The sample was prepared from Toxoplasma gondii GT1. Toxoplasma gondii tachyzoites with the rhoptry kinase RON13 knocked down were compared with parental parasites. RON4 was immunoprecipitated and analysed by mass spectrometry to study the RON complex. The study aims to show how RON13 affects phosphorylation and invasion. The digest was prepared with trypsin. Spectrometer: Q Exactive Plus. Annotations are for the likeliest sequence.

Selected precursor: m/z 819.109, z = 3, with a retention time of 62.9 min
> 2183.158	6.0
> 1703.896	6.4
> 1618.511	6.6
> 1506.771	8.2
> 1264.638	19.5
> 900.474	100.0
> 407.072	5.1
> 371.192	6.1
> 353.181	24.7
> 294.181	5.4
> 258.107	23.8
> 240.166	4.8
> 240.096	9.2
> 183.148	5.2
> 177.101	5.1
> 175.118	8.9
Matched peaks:
| m/z | ion |
|---|---|
| 175.118 | y1 |
| 1264.638 | y11 |
| 1506.771 | y13 |
| 900.474 | y16²⁺ |
| 258.107 | b2 |
| 371.192 | b3 |
| 240.096 | b2-H2O |
| 353.181 | b3-H2O |
| 294.181 | internal PPV |
Best candidate: EQLLTAPPVLEGADEELKSFLR
Assignment confidence: 90%
Modifications: none
Theoretical neutral mass: 2454.3006 Da
Explained intensity: 84%
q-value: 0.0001
Taxon: Toxoplasma gondii
Stretches of unproven order: E1-Q2, L4-A6, P7-V9, L10-E11, G12-L21